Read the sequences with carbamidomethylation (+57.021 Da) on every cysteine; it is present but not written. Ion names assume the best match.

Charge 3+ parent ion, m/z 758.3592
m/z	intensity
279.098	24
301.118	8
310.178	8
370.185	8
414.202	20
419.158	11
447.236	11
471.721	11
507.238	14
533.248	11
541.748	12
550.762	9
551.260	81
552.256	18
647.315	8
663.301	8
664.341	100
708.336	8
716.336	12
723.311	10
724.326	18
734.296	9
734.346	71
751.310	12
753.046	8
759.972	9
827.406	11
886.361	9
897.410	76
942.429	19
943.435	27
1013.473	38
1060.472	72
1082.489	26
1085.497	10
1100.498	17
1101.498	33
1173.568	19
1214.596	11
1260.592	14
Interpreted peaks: 310.178 y2; 447.236 y3; 734.346 y6; 897.410 y7; 1060.472 y8; 1173.568 y9; 1260.592 y10; 551.260 b5; 664.341 b6; 827.406 b7; 414.202 b7 2+; 942.429 b8; 471.721 b8 2+; 1013.473 b9; 507.238 b9 2+; 1100.498 b10; 550.762 b10 2+; 716.336 y6-H2O; 533.248 b5-H2O; 647.315 b6-NH3; 1082.489 b10-H2O; 541.748 b10-H2O 2+; 279.098 internal YD
Proposed sequence: HLANDIYDASLYYGTEHYK 99%
PTMs: none
Elemental formula: C104H145N25O33
Precursor mass error: +5.3 ppm
Explained intensity: 76%
Precursor neutral mass: 2272.056 Da
Order taken from the database: H1-D5, G14-E16, Y18-K19

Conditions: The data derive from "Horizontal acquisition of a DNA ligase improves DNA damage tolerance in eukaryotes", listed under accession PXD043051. Sample from Adineta vaga. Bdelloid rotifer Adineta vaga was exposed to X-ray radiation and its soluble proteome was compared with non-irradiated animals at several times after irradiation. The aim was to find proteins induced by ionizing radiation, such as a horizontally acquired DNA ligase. Experimental condition: material: whole animal soluble protein extract. Digestion of the proteins employed trypsin. Instrument for these spectra: timsTOF Pro.